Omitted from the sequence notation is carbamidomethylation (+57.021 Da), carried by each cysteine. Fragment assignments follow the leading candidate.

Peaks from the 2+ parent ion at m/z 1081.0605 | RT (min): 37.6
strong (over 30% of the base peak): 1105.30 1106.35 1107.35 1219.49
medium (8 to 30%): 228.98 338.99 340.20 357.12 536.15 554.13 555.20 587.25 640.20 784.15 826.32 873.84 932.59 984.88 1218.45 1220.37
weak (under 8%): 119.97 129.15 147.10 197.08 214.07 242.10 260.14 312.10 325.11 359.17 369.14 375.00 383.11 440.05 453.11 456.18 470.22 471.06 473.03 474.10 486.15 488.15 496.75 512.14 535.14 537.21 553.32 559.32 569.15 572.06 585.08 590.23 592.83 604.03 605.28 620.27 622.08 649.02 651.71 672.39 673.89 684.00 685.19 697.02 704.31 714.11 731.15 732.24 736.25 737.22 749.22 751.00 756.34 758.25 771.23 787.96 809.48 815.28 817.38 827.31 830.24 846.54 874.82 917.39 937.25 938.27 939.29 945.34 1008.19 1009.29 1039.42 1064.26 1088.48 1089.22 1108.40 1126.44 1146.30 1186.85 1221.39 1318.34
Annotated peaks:
| m/z | ion |
|---|---|
| 119.97 | immonium F |
| 214.07 | a2 |
| 242.10 | b2 |
| 338.99 | b3-H2O |
| 340.20 | b3-NH3 |
| 357.12 | b3 |
| 453.11 | b4-NH3 |
| 470.22 | b4 |
| 554.13 | b5-NH3 |
| 620.27 | y5 |
| 714.11 | b6-NH3 |
| 749.22 | y6 |
| 826.32 | b7-H2O |
| 937.25 | y8 |
| 1039.42 | b9-NH3 |
| 1088.48 | y10-NH3 |
| 1105.30 | y10 |
| 1218.45 | y11 |
Candidates, best first:
1. QLDLTCLVLPAGMEQGFLR, probability 0.99
Modified residues: only the fixed ones; Calculated monoisotopic mass: 2160.1071 Da; Mass error: -0.3 ppm; Matched intensity: 24%

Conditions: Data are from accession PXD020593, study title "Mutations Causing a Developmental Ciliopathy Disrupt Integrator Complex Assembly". The study covers Drosophila melanogaster and Homo sapiens. Sample details: strain: S2. Protease: trypsin. Data acquired on Orbitrap Fusion. Fragment tolerance: 0.5 m/z.